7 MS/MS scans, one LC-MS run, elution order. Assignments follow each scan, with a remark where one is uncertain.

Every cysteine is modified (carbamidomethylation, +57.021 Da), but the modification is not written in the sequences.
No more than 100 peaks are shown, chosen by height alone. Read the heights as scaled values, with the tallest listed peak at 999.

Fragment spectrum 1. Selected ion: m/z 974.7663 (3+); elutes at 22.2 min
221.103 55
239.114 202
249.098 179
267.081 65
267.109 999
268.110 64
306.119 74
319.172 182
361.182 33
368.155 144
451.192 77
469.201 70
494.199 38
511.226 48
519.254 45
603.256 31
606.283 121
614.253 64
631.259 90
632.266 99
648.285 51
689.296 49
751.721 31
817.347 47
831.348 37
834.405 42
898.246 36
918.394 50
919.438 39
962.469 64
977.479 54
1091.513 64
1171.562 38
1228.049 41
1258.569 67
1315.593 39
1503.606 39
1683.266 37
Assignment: HETTYGQTGEATGHGHSGHGQSTQR[+0.9840]GSR (85%)
Error: -0.5 ppm
Backbone bonds with an ion: 9 of 27
Source protein: Filaggrin-2 (FLG2, Q5D862)
Organism: Homo sapiens
Measured neutral mass: 2921.277 Da
Fragment ions: 267.109 b2, 239.114 a2, 319.172 y3, 249.098 b2-H2O, 368.155 b3, 632.266 b5, 451.192 b4-H2O, 469.201 b4, 268.110 b2 isotope, 614.253 b5-H2O, 977.479 y9, 918.394 b8, 817.347 b7, 1171.562 y11

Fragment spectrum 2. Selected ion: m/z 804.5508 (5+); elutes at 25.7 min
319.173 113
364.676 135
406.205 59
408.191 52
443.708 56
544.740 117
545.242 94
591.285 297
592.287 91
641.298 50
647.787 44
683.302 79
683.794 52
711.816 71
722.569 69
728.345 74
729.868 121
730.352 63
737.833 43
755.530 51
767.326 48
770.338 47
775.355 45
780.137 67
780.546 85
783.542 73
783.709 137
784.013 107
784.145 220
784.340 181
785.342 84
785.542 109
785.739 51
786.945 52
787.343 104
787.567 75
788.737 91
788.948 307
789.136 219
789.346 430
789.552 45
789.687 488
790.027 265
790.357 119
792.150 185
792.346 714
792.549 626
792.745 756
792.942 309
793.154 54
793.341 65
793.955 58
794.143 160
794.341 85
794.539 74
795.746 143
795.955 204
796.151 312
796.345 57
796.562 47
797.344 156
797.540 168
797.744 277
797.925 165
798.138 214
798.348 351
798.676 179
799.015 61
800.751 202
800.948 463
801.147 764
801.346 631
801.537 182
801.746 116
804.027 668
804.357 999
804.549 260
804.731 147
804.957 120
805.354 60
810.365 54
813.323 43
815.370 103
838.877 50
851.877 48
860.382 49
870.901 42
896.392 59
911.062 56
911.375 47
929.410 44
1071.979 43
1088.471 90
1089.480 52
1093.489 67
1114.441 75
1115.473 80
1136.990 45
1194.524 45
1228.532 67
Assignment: QGSYHEQSVDRSGHSGSHHSHTTSQ[+0.9840]GRSDASHGQSGSR with an M+2 precursor (40%) / Q[+0.9840]GSYHEQSVDRSGHSGSHHSHTTSQGRSDASHGQSGSR with an M+2 precursor (30%) / QGSYHEQ[+0.9840]SVDRSGHSGSHHSHTTSQGRSDASHGQSGSR with an M+2 precursor (10%) / QGSYHEQSVDRSGHSGSHHSHTTSQGRSDASHGQSGSR with an M+3 precursor (10%)
Source protein: Filaggrin (FLG, P20930)
Organism: Homo sapiens
Measured neutral mass: 4017.718 Da (M+2 peak)
Fragment ions (first sequence): 801.147 parent-NH3⁵⁺ 2nd isotope, 801.346 y16-NH3²⁺, 800.948 parent-NH3⁵⁺ isotope, 798.348 y8-NH3, 591.285 y6, 800.751 parent-NH3⁵⁺, 364.676 y7²⁺, 544.740 y11²⁺, 319.173 y3, 815.370 y8, 545.242 y11²⁺ isotope, 592.287 y6 isotope, 1088.471 y11, 1114.441 b10-NH3, 728.345 y7, 406.205 y4, 443.708 y9²⁺, 408.191 y8²⁺, 1089.480 y11 isotope, 860.382 y17²⁺, 851.877 y17-NH3²⁺, 1194.524 y34³⁺, 813.323 b7-NH3

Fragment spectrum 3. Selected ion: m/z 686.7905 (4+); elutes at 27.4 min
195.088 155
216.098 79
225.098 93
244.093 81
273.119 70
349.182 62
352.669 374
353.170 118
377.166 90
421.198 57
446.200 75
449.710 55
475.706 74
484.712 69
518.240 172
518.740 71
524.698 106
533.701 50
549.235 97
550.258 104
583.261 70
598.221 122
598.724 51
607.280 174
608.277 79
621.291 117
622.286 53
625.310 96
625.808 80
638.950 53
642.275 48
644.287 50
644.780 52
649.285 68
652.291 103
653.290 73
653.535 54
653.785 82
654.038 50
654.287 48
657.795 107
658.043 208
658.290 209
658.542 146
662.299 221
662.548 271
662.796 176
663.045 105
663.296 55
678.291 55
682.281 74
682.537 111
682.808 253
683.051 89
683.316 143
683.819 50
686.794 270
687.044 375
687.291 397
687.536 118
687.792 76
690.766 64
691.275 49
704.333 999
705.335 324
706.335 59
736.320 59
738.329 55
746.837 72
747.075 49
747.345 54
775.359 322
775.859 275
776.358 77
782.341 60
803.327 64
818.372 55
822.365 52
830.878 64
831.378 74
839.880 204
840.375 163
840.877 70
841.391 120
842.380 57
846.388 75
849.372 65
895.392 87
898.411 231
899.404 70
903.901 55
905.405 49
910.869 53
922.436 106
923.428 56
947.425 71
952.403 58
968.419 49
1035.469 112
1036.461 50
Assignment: DSSRHST[+79.9663]SQEGQDTIHGHPGSSSGGR (75%) / DSSRHS[+79.9663]TSQEGQDTIHGHPGSSSGGR (15%)
Source protein: Filaggrin (FLG, P20930)
Organism: Homo sapiens
Measured neutral mass: 2743.133 Da
Fragment ions (first sequence): 704.333 y8, 687.291 parent⁴⁺ 2nd isotope, 687.044 parent⁴⁺ isotope, 352.669 y8²⁺, 705.335 y8 isotope, 775.359 y16²⁺, 775.859 y16²⁺ isotope, 662.548 parent-H3PO4⁴⁺ isotope, 686.794 parent⁴⁺, 898.411 y10, 662.299 parent-H3PO4⁴⁺, 839.880 y17²⁺, 662.796 parent-H3PO4⁴⁺ 2nd isotope, 607.280 y7, 518.240 y11²⁺, 840.375 y17²⁺ isotope, 195.088 b5³⁺, 598.221 b10²⁺, 841.391 y9, 687.536 parent⁴⁺ 3rd isotope, 353.170 y8²⁺ isotope, 1035.469 y11, 682.537 parent-NH3⁴⁺, 524.698 b9-H2O²⁺, 663.045 parent-H3PO4⁴⁺ 3rd isotope, 550.258 y6, 549.235 b10-H3PO4²⁺, 625.310 y13²⁺, 225.098 internal HS, 377.166 b7-H3PO4²⁺, 895.392 y18-NH3²⁺, 244.093 internal QD, 625.808 y13²⁺ isotope, 216.098 internal SQ, 776.358 y16²⁺ 2nd isotope, 446.200 b4, 682.281 parent-H2O⁴⁺, 831.378 y17-H2O²⁺ isotope, 947.425 y19²⁺, 518.740 y11²⁺ isotope, 840.877 y17²⁺ 2nd isotope, 583.261 b5, 484.712 b9-H3PO4²⁺, 830.878 y17-H2O²⁺, 690.766 b12²⁺, 706.335 y8 2nd isotope, 421.198 y9²⁺, 903.901 y18²⁺, 449.710 y10²⁺, 738.329 y15-NH3²⁺, 598.724 b10²⁺ isotope, 533.701 b9²⁺, 968.419 b9-H3PO4

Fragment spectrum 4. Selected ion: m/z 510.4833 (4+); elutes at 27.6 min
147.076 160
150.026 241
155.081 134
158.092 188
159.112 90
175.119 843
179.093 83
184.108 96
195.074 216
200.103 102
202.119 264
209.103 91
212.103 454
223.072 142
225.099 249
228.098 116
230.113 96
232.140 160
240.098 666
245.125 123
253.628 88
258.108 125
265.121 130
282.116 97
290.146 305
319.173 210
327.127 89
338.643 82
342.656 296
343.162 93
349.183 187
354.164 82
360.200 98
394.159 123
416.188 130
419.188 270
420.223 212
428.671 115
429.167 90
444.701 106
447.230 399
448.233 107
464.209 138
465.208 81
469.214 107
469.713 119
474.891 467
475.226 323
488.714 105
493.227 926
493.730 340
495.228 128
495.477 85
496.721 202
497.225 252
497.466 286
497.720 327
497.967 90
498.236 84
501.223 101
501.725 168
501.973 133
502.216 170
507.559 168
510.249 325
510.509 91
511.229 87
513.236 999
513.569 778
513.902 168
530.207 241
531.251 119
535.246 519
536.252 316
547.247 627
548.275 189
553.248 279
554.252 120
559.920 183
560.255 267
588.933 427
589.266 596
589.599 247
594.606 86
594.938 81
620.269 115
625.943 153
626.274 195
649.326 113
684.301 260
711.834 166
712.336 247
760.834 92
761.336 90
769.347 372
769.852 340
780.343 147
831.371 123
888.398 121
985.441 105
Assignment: EQSR[+0.9840]DGSRHPGFHQEDR (85%)
Error: +1.9 ppm
Backbone bonds with an ion: 11 of 16
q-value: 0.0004
Source protein: Filaggrin (FLG, P20930)
Organism: Homo sapiens
Measured neutral mass: 2037.904 Da
Fragment ions: 513.236 y13³⁺, 493.227 y8²⁺, 175.119 y1, 513.569 y13³⁺ isotope, 240.098 b2-H2O, 547.247 y4, 474.891 y12³⁺, 769.347 y13²⁺, 493.730 y8²⁺ isotope, 769.852 y13²⁺ isotope, 475.226 y12³⁺ isotope, 290.146 y2, 342.656 y5²⁺, 553.248 y9-NH3²⁺, 419.188 y3, 684.301 y5, 712.336 y12²⁺ isotope, 158.092 y1-NH3, 513.902 y13³⁺ 2nd isotope, 711.834 y12²⁺, 155.081 internal PG, 265.121 y4-H2O²⁺, 416.188 y6²⁺, 258.108 b2, 831.371 y6, 245.125 internal SR[+0.9840], 888.398 y7, 444.701 y7²⁺, 985.441 y8, 230.113 a2, 760.834 y13-NH3²⁺, 761.336 y13-NH3²⁺ isotope, 327.127 b3-H2O, 594.606 y15³⁺, 594.938 y15³⁺ isotope

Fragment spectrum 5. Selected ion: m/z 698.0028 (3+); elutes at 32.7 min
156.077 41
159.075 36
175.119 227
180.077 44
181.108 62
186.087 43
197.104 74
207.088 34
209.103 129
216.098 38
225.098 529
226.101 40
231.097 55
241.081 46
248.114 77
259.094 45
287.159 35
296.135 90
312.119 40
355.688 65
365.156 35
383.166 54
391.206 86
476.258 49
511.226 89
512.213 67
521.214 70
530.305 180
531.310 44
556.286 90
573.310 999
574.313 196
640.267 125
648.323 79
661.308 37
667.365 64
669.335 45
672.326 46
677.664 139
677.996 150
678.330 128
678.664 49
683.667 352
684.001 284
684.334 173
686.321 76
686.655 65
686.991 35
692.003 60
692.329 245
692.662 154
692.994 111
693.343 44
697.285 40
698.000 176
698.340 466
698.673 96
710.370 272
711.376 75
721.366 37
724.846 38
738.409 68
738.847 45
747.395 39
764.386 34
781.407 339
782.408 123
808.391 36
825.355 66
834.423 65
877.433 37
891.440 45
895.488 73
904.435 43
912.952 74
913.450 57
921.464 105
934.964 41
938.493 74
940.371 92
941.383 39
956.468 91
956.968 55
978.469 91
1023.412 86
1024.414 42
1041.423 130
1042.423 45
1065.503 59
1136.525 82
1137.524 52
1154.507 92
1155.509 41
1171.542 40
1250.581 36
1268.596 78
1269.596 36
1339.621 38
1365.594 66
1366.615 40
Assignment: HSASQEGQDTIRGHP[+15.9949]GSRR (65%) / HSASQEGQDTIRGH[+15.9949]PGSRR (10%)
Measured neutral mass: 2090.987 Da
Fragment ions (first sequence): 225.098 b2, 692.329 parent-NH3³⁺, 175.119 y1, 698.000 parent³⁺, 692.662 parent-NH3³⁺ isotope, 1041.423 b10, 640.267 b6, 692.994 parent-NH3³⁺ 2nd isotope, 921.464 y8-NH3, 1154.507 b11, 940.371 b9, 296.135 b3, 511.226 b5, 1023.412 b10-H2O, 938.493 y8, 197.104 a2, 521.214 b10²⁺, 512.213 b10-H2O²⁺, 825.355 b8, 692.003 parent-H2O³⁺, 383.166 b4, 1042.423 b10 isotope, 1024.414 b10-H2O isotope, 1155.509 b11 isotope, 312.119 b6-NH3²⁺, 226.101 b2 isotope, 941.383 b9 isotope, 365.156 b4-H2O, 764.386 y7-H2O, 207.088 b2-H2O

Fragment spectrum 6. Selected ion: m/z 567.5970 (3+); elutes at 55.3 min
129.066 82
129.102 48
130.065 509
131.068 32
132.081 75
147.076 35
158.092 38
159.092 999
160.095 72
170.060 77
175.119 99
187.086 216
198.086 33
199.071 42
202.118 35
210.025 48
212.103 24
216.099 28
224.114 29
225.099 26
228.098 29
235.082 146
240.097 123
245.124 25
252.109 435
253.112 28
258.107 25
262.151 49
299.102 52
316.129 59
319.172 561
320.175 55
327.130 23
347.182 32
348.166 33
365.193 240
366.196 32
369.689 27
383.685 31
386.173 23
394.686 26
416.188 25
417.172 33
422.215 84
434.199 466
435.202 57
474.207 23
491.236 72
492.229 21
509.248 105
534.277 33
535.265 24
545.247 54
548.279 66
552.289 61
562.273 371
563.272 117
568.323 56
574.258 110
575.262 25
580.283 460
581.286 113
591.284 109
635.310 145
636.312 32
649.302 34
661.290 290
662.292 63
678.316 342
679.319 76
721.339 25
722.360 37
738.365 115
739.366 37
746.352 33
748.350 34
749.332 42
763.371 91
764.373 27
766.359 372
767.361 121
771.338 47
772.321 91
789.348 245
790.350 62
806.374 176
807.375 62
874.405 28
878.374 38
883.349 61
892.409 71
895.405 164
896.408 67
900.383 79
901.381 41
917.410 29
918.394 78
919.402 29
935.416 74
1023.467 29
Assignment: NHLGSAWEQSR[+0.9840]DGSR (90%)
Error: +1.7 ppm
Backbone bonds with an ion: 13 of 14
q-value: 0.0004
Source protein: Filaggrin (FLG, P20930)
Organism: Homo sapiens
Measured neutral mass: 1699.769 Da
Fragment ions: 159.092 imm. W, 319.172 y3, 434.199 y4, 580.283 b6, 252.109 b2, 766.359 b7, 562.273 b6-H2O, 678.316 y6, 661.290 y6-NH3, 789.348 y7-NH3, 365.193 b3, 806.374 y7, 895.405 b8, 235.082 b2-NH3, 240.097 internal EQ-H2O, 767.361 b7 isotope, 563.272 b6-H2O isotope, 738.365 a7, 581.286 b6 isotope, 574.258 y5-NH3, 591.284 y5, 509.248 b5, 175.119 y1, 422.215 b4, 918.394 y8-NH3, 679.319 y6 isotope, 935.416 y8, 491.236 b5-H2O, 160.095 imm. W isotope, 896.408 b8 isotope, 662.292 y6-NH3 isotope, 790.350 y7-NH3 isotope, 807.375 y7 isotope, 552.289 a6, 316.129 internal WE, 435.202 y4 isotope, 320.175 y3 isotope, 262.151 y2, 749.332 b7-NH3, 878.374 b8-NH3, 158.092 y1-NH3, 739.366 a7 isotope, 748.350 b7-H2O, 417.172 y4-NH3, 348.166 b3-NH3, 198.086 internal QS-H2O, 347.182 b3-H2O, 366.196 b3 isotope, 383.685 b7²⁺, 224.114 a2, 919.402 y8-NH3 isotope, 1023.467 b9, 917.410 y8-H2O, 216.099 internal QS, 253.112 b2 isotope, 394.686 y7-H2O²⁺, 258.107 internal EQ, 416.188 y4-H2O, 245.124 y2-NH3, 575.262 y5-NH3 isotope

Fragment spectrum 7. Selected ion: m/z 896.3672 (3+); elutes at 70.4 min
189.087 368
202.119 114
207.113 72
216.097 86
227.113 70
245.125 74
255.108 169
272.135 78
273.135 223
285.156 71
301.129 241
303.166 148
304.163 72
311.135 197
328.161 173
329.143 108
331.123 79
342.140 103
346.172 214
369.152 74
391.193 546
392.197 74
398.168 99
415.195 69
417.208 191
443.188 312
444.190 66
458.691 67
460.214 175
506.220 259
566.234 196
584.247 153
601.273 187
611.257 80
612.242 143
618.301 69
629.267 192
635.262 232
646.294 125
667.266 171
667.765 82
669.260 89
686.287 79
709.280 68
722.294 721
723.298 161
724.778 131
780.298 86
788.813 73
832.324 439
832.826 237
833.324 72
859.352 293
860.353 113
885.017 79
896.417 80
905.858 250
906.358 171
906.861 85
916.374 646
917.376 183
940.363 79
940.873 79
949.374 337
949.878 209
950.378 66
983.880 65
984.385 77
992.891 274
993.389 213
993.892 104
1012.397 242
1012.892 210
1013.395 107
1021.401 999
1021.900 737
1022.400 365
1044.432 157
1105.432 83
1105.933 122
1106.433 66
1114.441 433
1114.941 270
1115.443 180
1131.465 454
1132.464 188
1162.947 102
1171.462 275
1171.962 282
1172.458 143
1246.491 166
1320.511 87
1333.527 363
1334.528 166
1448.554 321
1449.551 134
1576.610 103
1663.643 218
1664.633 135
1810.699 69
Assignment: TSRN[+0.9840]WGSSFSQDSDSQGHSEDSER (90%)
Error: +1.3 ppm
Backbone bonds with an ion: 20 of 23
Source protein: Filaggrin (FLG, P20930)
Organism: Homo sapiens
Measured neutral mass: 2686.080 Da
Fragment ions: 1021.401 y19²⁺, 1021.900 y19²⁺ isotope, 722.294 y6, 916.374 y8, 391.193 y3, 1131.465 y10, 832.324 y15²⁺, 1114.441 y20²⁺, 189.087 b2, 1022.400 y19²⁺ 2nd isotope, 1333.527 y12, 949.374 y17²⁺, 1448.554 y13, 443.188 b4-NH3, 859.352 y7, 992.891 y18²⁺, 1114.941 y20²⁺ isotope, 506.220 y4, 905.858 y16²⁺, 1012.397 y19-H2O²⁺, 832.826 y15²⁺ isotope, 635.262 y5, 1663.643 y15, 993.389 y18²⁺ isotope, 1012.892 y19-H2O²⁺ isotope, 949.878 y17²⁺ isotope, 566.234 y10²⁺, 629.267 b5-NH3, 1132.464 y10 isotope, 917.376 y8 isotope, 1115.443 y20²⁺ 2nd isotope, 460.214 b4, 328.161 b3-NH3, 906.358 y16²⁺ isotope, 667.266 y12²⁺, 1334.528 y12 isotope, 1246.491 y11, 723.298 y6 isotope, 1044.432 y9, 1664.633 y15 isotope, 1449.551 y13 isotope, 724.778 y13²⁺, 646.294 b5, 1105.933 y20-H2O²⁺ isotope, 860.353 y7 isotope, 1013.395 y19-H2O²⁺ 2nd isotope, 993.892 y18²⁺ 2nd isotope, 1576.610 y14, 1162.947 y21-H2O²⁺, 216.097 internal SQ, 780.298 y14-NH3²⁺, 906.861 y16²⁺ 2nd isotope, 1105.432 y20-H2O²⁺, 667.765 y12²⁺ isotope, 940.363 y17-H2O²⁺, 331.123 internal SQD, 686.287 b6-NH3, 272.135 internal RN[+0.9840], 984.385 y18-H2O²⁺ isotope, 392.197 y3 isotope, 788.813 y14²⁺, 304.163 y2, 833.324 y15²⁺ 2nd isotope, 618.301 a5, 1810.699 y16, 458.691 y8²⁺, 1106.433 y20-H2O²⁺ 2nd isotope, 444.190 b4-NH3 isotope, 950.378 y17²⁺ 2nd isotope, 983.880 y18-H2O²⁺

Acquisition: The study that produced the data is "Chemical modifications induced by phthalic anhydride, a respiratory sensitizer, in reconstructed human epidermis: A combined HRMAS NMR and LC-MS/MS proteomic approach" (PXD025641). The sample derives from Homo sapiens. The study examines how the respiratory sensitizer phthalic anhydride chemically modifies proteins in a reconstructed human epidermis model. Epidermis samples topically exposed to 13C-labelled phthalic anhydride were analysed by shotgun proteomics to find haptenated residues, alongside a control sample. Sample conditions: material: reconstructed human epidermis; treatment: phthalic anhydride (13C). Enzyme used for proteolysis: trypsin. Acquisition was done on Q Exactive HF.